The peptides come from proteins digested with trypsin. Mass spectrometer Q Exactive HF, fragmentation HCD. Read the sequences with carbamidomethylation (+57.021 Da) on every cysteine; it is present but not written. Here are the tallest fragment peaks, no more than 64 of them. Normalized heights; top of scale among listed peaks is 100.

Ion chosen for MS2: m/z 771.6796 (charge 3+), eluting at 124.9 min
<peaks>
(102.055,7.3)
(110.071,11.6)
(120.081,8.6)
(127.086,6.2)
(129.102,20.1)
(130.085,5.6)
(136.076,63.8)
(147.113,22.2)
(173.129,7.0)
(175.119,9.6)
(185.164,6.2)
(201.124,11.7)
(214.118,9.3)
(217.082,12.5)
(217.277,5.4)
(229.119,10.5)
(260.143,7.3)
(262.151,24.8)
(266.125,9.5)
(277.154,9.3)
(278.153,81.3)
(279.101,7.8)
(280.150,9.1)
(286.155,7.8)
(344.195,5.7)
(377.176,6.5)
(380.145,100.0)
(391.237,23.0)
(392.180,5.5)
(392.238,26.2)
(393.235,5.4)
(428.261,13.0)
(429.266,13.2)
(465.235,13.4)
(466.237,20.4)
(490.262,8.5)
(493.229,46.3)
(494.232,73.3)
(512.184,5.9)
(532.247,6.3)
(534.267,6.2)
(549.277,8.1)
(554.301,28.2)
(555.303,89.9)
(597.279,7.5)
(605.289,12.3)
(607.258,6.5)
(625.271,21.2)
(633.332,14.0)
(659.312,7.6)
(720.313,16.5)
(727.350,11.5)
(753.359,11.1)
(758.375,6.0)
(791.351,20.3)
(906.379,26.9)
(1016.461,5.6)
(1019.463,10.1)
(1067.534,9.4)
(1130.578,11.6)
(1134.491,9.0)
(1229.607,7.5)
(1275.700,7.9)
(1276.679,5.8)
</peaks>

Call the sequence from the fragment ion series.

From precursor m/z 771.6796 and charge 3+, the neutral mass comes to 2312.017 Da.

y ions in order from the C-terminus, measured from water plus a proton (19.018):
y1 175.119: +156.101 = R
y2 262.151: +87.032 = S
y3 377.176: +115.025 = perhaps D
y4 490.262: +113.086 = L/I
y5 605.289: +115.027 = D
y6 720.313: +115.024 = D
y7 791.351: +71.038 = A
y8 906.379: +115.028 = D
y9 1019.463: +113.084 = L/I
y10 1134.491: +115.028 = D
The last y ion falls 1178.53 short of MH+, which corresponds to a gap (residues unknown)

Beginning at a proton (1.007), read the b ions from the N-terminus:
b2 286.155: +285.148 = a gap, perhaps E + R, or V + W
b? 659.312: +373.157 = a gap (residues unknown)
b? 758.375: +99.063 = V
b? 1016.461: +258.086 = perhaps E + E

Joining the ladders at b 1016.461 and y 1134.491: 163.08 = Y

That gives <285.148><373.157>V<258.086>YDLDADDL<115.025>SR; these steps do not settle the rest. Any L could be I.

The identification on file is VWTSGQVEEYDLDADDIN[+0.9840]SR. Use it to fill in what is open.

The gap of 285.148 is VW, calculated 285.148.
The gap of 373.157 is TSGQ, calculated 373.160.
The gap of 258.086 is EE, calculated 258.085.
The gap of 115.025 is N[+0.9840], calculated 115.027.
Whole peptide: calculated 2312.008 Da, measured 2312.017.

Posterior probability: 99%
Ion assignments: E immonium at 102.055; Y immonium at 136.076; y(1) at 175.119; y(2) at 262.151; b(2) at 286.155; y(3) at 377.176; int(YDL) at 392.180; y(4) at 490.262; y(5) at 605.289; b(6) at 659.312; y(6) at 720.313; b(7) at 758.375; y(7) at 791.351; y(8) at 906.379; b(9) at 1016.461; y(9) at 1019.463; y(10) at 1134.491